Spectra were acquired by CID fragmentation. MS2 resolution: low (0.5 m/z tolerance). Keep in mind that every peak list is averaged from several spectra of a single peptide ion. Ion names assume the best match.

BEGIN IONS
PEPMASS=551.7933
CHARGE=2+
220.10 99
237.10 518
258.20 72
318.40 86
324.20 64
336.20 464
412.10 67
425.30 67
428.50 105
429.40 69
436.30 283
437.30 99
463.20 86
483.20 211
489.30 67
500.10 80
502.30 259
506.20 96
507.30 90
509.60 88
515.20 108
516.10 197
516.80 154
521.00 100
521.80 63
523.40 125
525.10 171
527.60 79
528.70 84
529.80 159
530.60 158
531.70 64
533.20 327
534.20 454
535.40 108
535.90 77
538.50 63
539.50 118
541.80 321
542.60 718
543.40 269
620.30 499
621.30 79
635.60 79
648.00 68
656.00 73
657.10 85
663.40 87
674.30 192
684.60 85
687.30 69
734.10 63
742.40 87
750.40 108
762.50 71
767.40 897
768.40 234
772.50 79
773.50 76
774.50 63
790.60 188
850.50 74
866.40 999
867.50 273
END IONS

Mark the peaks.
m/z 620.30: y_5
m/z 767.40: y_6
m/z 866.40: y_7
m/z 502.30: y_8++
m/z 237.10: b_2
m/z 336.20: b_3
m/z 483.20: b_4
m/z 506.20: y_4-NH3
m/z 542.60: parent-H2O++
m/z 621.30: y_5 iso1
m/z 768.40: y_6 iso1
m/z 867.50: y_7 iso1

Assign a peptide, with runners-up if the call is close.
#1 VHVFPYANR, secure, 99%

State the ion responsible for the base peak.
For m/z 866.40, the assignment is y_7: the last 7 residues (VFPYANR), charge 1+.

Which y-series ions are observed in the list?
y5, y6, y7 and y8.